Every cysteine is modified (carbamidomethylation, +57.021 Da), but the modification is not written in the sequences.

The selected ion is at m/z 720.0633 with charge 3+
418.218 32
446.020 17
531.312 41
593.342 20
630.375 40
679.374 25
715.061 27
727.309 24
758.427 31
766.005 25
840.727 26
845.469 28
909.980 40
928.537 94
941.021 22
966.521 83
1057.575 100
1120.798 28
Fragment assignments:
y3 +GWR: 418.218
y4 +L: 531.312
y5 +V: 630.375
y6 +Q: 758.427
y8 +GL: 928.537
y9 +E: 1057.575
y10++ +K: 593.342
b6-H2O: 679.374
Candidate peptides:
#1 QVIENIFEKEGLQVLGWR 90%
Molecular formula: C99H156N26O28 | Calculated mass: 2157.1582 Da | Precursor error: +4.6 ppm | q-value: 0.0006 | Measured neutral mass: 2157.168 Da | Stretches of unproven order: Q1-E8, G11-L12, G16-R18

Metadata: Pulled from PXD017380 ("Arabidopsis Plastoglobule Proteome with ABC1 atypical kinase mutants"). Organism(s): Arabidopsis thaliana. The sample: strain: Col-0; time: 2.5 weeks growth; medium: soil, 16 hour photoperiod. Proteolysis: trypsin. Measurements were performed with Q Exactive as the instrument.